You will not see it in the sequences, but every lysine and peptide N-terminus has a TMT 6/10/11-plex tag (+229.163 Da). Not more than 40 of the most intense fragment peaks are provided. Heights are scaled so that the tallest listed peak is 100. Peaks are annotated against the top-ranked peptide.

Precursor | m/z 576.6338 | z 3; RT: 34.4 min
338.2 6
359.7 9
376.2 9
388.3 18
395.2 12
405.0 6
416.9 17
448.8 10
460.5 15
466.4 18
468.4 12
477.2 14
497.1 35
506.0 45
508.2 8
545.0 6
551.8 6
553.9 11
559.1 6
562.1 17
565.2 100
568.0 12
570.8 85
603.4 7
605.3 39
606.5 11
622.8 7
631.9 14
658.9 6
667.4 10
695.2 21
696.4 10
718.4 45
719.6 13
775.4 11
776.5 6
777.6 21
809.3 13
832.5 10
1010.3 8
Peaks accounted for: 338.2 y2, 395.2 y3, 695.2 y6, 809.3 y7, 405.0 y7(2+), 448.8 y8(2+), 477.2 y9(2+), 1010.3 y10, 506.0 y10(2+), 562.1 y11(2+), 605.3 b3, 718.4 b4, 359.7 b4(2+), 775.4 b5, 388.3 b5(2+), 832.5 b6, 416.9 b6(2+), 460.5 b7(2+), 631.9 b10(2+), 667.4 b11(2+), 777.6 b13(2+), 508.2 b8-H2O(2+), 565.2 b9-H2O(2+), 622.8 b10-H2O(2+), 570.8 precursor-H2O(3+), 606.5 b3 M+1, 696.4 y6 M+1, 719.6 b4 M+1, 776.5 b5 M+1
Suggested sequence: LYVIGGSNNDAGYR (prob. 0.99)
Mods: only the fixed ones
Chemical formula: C73[13C]4H119N20[15N]O24
Precursor error: -2.6 ppm
Explained intensity: 82%
Backbone bonds with an ion: 10 of 13
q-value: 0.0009
Species: Homo sapiens
Neutral mass: 1726.880 Da

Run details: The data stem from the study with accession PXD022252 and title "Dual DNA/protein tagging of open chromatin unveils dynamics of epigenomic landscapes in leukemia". The sample was sourced from Homo sapiens. Biotin-labelled nuclear lysates enriched on streptavidin beads, on-bead LysC/trypsin digestion, TMT labelling, pooling, basic reversed-phase fractionation into 24 fractions; nanoLC on Accucore C18, Orbitrap Fusion with SPS-MS3 TMT quantification. For digestion, trypsin was used. How were the spectra acquired? On LTQ Orbitrap, using CID. Fragment m/z values are accurate only to about 0.5.